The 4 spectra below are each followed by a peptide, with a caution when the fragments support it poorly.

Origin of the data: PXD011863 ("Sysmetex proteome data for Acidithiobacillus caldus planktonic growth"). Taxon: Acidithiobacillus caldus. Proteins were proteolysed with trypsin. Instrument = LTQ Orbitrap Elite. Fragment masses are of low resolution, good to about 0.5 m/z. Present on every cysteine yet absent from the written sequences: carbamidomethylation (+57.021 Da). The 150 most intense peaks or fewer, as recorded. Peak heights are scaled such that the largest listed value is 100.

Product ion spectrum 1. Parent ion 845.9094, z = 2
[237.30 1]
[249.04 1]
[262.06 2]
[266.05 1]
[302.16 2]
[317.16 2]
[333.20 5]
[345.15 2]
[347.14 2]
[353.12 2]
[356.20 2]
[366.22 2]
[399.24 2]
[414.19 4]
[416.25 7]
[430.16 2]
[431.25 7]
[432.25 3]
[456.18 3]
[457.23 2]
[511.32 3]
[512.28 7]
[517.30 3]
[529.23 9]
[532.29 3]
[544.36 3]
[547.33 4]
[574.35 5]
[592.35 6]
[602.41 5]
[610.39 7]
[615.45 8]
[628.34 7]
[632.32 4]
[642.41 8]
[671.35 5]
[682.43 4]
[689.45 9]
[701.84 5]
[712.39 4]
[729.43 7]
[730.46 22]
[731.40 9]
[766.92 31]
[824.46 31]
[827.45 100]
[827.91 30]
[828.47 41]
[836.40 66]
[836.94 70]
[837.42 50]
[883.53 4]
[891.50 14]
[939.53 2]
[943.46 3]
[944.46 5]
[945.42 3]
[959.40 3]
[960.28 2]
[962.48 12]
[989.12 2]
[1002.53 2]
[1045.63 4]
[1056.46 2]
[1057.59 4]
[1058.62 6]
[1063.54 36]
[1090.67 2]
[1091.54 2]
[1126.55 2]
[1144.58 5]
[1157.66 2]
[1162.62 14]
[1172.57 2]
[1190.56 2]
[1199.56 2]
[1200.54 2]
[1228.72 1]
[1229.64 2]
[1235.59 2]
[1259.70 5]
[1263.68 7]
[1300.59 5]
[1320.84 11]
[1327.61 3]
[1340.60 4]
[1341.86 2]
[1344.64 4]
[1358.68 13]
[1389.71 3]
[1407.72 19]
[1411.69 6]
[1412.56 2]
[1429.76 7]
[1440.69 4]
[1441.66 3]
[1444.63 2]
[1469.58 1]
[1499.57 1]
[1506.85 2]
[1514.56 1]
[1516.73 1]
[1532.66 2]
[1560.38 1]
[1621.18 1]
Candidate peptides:
- SPVSGTVTATNEDVAKD	secure
Modifications: none | Protein: Glycine cleavage system H protein (gcvH, A0A1E7YWM3) | Measured neutral mass: 1689.804 Da | Order not shown by the fragments: S1-V3, T10-E12, K16-D17
Fragment annotation: y2 (262.06); y3 (333.20); y4-H2O (414.19); y4 (432.25); b6-H2O (511.32); b6 (529.23); y10(2+) (532.29); y5 (547.33); b7-H2O (610.39); b7 (628.34); y12(2+) (632.32); b8 (729.43); precursor-H2O(2+) (836.94); b10-H2O (883.53); y8 (891.50); y9-H2O (944.46); y9 (962.48); y10-H2O (1045.63); y10 (1063.54); b12-H2O (1126.55); y11 (1162.62); b13 (1259.70); y12 (1263.68); y13 (1320.84); b14-H2O (1340.60); b14 (1358.68); y14-H2O (1389.71); y14 (1407.72); b15-H2O (1411.69); b15-H2O iso1 (1412.56); b15 (1429.76)

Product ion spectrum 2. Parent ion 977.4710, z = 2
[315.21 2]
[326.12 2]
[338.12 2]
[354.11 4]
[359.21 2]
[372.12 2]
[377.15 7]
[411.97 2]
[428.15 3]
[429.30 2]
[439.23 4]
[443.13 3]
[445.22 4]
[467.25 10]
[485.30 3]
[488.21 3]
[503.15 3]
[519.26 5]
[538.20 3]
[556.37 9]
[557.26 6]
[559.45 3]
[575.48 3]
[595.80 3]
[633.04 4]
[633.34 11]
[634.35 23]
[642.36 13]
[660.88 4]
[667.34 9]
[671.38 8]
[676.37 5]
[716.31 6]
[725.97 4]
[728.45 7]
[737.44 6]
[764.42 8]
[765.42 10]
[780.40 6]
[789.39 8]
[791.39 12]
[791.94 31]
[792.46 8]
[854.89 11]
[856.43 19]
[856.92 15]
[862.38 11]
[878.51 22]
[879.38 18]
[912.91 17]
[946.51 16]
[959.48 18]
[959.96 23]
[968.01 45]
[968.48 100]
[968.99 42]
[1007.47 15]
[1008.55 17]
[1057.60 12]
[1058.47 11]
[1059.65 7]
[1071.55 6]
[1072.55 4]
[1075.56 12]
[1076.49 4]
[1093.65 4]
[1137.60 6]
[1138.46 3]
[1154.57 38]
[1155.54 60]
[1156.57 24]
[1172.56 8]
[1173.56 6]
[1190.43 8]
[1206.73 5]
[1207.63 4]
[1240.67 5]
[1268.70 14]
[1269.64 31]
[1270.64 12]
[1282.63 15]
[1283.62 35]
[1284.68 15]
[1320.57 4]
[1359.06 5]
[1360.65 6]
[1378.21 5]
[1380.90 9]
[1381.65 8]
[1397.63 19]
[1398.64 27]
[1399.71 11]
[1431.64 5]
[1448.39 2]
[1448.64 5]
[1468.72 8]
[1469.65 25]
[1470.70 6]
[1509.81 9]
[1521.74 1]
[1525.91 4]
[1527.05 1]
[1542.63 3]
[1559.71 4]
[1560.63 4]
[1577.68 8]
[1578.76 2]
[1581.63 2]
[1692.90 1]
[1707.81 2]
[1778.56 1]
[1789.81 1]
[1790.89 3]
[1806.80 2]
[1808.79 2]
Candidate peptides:
- EIELADKFENMGAQ(+0.98)MVK	uncertain
- EIELADKFEN(+0.98)MGAQMVK	uncertain
The fragments leave the site open.
Protein: Chaperonin GroEL (groEL, A0A1E7YW66) | Measured neutral mass: 1952.927 Da
Fragment annotation for the first candidate: b3-H2O (354.11); y3-H2O (359.21); b3 (372.12); y3 (377.15); b4-H2O (467.25); b4 (485.30); y4-H2O (488.21); b5 (556.37); y11-H2O(2+) (633.34); y6 (634.35); y11(2+) (642.36); b6 (671.38); y7 (765.42); y14(2+) (791.94); b15(2+) (854.89); y15(2+) (856.43); y8-NH3 (862.38); y8 (879.38); y16(2+) (912.91); b8 (946.51); precursor-H2O(2+) (968.48); y9 (1008.55); b9-H2O (1057.60); b9 (1075.56); b9 iso1 (1076.49); y10-H2O (1137.60); y10 (1155.54); y10 iso1 (1156.57); b10-NH3 (1172.56); b10-NH3 iso1 (1173.56); y11 (1283.62); y11 iso1 (1284.68); b11 (1320.57); b12-NH3 (1360.65); y12-NH3 (1381.65); y12 (1398.64); y12 iso1 (1399.71); b13-NH3 (1431.64); b13 (1448.64); y13 (1469.65); y13 iso1 (1470.70); b14-H2O (1559.71); b14 (1577.68); b14 iso1 (1578.76); b16-H2O (1789.81); b16-NH3 (1790.89); y16-H2O (1806.80)

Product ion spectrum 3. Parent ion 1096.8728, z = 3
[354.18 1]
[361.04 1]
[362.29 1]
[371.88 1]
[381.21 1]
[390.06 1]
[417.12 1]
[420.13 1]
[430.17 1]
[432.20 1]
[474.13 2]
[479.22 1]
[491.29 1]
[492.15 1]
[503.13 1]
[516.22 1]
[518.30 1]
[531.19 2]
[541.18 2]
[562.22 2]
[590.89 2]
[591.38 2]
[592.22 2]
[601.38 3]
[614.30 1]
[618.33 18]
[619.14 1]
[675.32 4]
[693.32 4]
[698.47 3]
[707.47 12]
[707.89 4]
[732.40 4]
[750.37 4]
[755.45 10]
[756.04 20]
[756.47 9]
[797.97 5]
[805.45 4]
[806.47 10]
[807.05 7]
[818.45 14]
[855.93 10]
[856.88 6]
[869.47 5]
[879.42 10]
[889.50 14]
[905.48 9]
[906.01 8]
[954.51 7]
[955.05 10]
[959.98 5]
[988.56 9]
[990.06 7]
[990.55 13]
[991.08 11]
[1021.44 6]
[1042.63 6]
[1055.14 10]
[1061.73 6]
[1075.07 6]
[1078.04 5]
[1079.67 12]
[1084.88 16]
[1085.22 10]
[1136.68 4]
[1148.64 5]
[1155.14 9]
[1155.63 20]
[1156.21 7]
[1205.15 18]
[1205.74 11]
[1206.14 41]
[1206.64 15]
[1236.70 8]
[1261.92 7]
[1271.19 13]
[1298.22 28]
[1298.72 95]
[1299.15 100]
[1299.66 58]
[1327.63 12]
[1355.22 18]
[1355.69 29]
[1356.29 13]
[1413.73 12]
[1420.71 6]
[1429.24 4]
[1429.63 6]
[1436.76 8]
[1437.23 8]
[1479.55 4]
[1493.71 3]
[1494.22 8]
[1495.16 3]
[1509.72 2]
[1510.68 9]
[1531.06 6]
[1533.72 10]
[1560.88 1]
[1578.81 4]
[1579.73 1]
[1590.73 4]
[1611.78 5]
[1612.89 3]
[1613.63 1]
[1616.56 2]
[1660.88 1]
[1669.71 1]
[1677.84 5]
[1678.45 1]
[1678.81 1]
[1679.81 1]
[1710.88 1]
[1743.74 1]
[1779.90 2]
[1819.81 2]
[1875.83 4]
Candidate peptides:
- TAEDYLGETVTEAVVTVPAYFNDAQRQ(+0.98)ATK	uncertain
- TAEDYLGETVTEAVVTVPAYFNDAQ(+0.98)RQATK	outside chance
- TAEDYLGETVTEAVVTVPAYFN(+0.98)DAQRQATK	outside chance
The fragments leave the site open.
Protein: Chaperone protein DnaK (dnaK, A0A1E7YMD0) | Measured neutral mass: 3287.597 Da
Fragment annotation for the first candidate: b5-H2O (562.22); b6-H2O (675.32); b6 (693.32); y12(2+) (707.47); b7 (750.37); y13(2+) (756.04); y14(2+) (805.45); y15(2+) (855.93); b8 (879.42); y16(2+) (905.48); y17(2+) (955.05); y18(2+) (990.55); y19(2+) (1055.14); b10 (1079.67); y21(2+) (1155.14); y22(2+) (1205.74); y24(2+) (1298.72); y25(2+) (1355.69); y12 (1413.73); y26(2+) (1436.76); b14 (1479.55); y13-NH3 (1493.71); y27(2+) (1494.22); y13 (1510.68); b15 (1578.81); b15 iso1 (1579.73); y15 (1710.88); b18 (1875.83)

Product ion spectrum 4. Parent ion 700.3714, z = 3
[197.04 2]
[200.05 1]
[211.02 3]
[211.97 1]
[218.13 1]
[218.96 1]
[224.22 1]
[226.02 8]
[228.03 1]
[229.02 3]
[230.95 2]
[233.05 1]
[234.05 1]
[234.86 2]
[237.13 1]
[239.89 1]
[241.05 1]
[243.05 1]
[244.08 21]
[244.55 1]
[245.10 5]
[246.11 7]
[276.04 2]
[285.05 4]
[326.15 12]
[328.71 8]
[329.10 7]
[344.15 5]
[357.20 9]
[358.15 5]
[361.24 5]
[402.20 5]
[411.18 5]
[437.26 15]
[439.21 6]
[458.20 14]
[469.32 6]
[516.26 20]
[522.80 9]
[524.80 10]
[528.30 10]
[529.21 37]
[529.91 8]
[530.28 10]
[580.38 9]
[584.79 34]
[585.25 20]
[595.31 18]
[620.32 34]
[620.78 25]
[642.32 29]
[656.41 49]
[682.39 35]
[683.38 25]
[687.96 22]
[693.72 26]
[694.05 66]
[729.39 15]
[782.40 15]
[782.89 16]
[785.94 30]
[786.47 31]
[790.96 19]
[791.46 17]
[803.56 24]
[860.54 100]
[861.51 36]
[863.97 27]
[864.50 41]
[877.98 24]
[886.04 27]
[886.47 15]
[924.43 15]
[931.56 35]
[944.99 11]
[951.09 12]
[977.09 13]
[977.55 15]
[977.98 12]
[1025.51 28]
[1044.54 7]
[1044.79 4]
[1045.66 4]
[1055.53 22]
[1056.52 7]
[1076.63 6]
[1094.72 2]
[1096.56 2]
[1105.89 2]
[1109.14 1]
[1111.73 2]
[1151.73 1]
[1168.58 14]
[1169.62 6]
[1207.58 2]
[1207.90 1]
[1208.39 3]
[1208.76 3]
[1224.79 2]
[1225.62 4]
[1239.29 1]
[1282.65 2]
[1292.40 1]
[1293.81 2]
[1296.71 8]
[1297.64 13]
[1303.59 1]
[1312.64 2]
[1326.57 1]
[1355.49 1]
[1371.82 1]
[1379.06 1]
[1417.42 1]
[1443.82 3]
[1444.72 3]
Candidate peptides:
- (+43.01)-GVEEALENGIIAGFPVVDVK	probable
Modifications: carbamylation on the N-terminus | Protein: Elongation factor G (fusA, A0A1E7YXP9) | Measured neutral mass: 2098.092 Da | Order not shown by the fragments: G1-E3, E7-I10, P15-V17
Fragment annotation: y2 (246.11); y6(2+) (328.71); b3 (329.10); y3-NH3 (344.15); y3 (361.24); y7(2+) (402.20); b4 (458.20); y10(2+) (522.80); b10(2+) (528.30); b5 (529.21); b11(2+) (584.79); b12(2+) (620.32); b6 (642.32); y6 (656.41); y14(2+) (729.39); y15(2+) (785.94); y7 (803.56); y8 (860.54); y8 iso1 (861.51); y17(2+) (886.04); b9-H2O (924.43); y9 (931.56); b19(2+) (977.09); y10 (1044.54); b10 (1055.53); b10 iso1 (1056.52); b11 (1168.58); b11 iso1 (1169.62); b13 (1296.71); b14 (1443.82); b14 iso1 (1444.72)